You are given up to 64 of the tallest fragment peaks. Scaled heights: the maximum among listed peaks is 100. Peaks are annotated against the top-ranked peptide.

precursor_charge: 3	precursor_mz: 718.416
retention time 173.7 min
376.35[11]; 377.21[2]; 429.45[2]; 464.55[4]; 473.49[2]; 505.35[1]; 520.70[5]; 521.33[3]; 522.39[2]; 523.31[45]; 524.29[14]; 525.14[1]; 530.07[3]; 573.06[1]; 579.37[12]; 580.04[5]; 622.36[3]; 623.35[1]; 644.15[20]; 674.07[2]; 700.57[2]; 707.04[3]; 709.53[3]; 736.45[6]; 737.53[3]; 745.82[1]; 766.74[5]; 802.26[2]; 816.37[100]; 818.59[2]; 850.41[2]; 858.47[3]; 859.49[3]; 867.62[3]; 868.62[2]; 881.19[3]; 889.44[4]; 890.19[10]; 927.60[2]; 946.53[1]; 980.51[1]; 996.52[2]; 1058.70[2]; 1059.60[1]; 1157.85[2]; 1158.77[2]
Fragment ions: [(376.35, "y1"), (523.31, "y2"), (622.36, "y3"), (736.45, "y4"), (867.62, "y5"), (996.52, "y6"), (858.47, "b6"), (473.49, "b7 2+"), (579.37, "b9 2+"), (644.15, "b10 2+"), (709.53, "b11 2+"), (816.37, "b13 2+"), (889.44, "b14 2+"), (377.21, "y1 isotope"), (524.29, "y2 isotope"), (623.35, "y3 isotope"), (737.53, "y4 isotope"), (868.62, "y5 isotope")]
Proposed peptide: (tmt)-TLETAISLVEMNVFK(tmt) (0.99)
Modifications: a TMT 6/10/11-plex tag on the N-terminus and a TMT 6/10/11-plex tag on K15
Molecular formula: C92[13C]8H167N19[15N]2O28S
Monoisotopic mass: 2152.2219 Da
Backbone bonds with an ion: 8 of 14
From protein: Tail specific protease domain-containing protein (PAPYR_5955, A0ABQ8UNG7)
Precursor neutral mass: 2152.226 Da
Order not fixed by the main ion series: T1-I6, L8-V9

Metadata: Sample: Paratrimastix pyriformis. The sample: material: cells; tmt channels: differential centrifugation subcellular fractions (LOPIT). Digestion of the proteins employed trypsin. The mass spectrometer used was Orbitrap Fusion, with CID as the fragmentation method. Fragment masses are of low resolution, good to about 0.5 m/z.